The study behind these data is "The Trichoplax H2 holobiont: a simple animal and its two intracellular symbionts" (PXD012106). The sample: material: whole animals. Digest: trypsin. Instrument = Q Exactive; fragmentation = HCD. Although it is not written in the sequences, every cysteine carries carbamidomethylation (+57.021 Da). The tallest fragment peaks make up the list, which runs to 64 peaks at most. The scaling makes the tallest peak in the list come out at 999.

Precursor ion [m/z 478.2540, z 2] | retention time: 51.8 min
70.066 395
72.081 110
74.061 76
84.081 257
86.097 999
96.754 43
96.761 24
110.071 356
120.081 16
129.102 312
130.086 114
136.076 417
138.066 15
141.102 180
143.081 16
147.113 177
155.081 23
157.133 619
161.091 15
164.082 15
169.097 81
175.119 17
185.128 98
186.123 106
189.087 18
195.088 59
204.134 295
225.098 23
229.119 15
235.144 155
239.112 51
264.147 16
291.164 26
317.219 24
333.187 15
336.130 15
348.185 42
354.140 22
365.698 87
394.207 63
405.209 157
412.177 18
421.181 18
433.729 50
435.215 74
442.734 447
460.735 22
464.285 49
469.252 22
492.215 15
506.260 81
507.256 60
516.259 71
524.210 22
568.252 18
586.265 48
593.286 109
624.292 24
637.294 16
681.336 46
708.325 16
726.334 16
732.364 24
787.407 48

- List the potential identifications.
  APGHEFIGK [very strong]

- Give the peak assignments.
  86.10 = immonium L/I | 442.73 = y8 2+ | 70.07 = immonium P | 110.07 = immonium H | 129.10 = y1-H2O | 204.13 = y2 | 84.08 = immonium K-NH3 | 141.10 = a2 | 147.11 = y1 | 130.09 = y1-NH3 | 186.12 = y2-H2O | 365.70 = y6 2+ | 169.10 = b2 | 394.21 = y7 2+ | 195.09 = internal GH | 433.73 = y8-H2O 2+ | 464.29 = y4 | 787.41 = y7 | 681.34 = internal PGHEFI | 317.22 = y3 | 155.08 = internal PG | 469.25 = prec-H2O 2+ | 421.18 = internal PGHE | 568.25 = internal PGHEF | 120.08 = immonium F | 492.22 = b5
Probably co-isolated: ALDTHSTISTGGSGK (3+), giving 185.13 = b2 | 291.16 = y3 | 348.19 = y4 | 405.21 = y5 | 506.26 = y6 | 593.29 = y7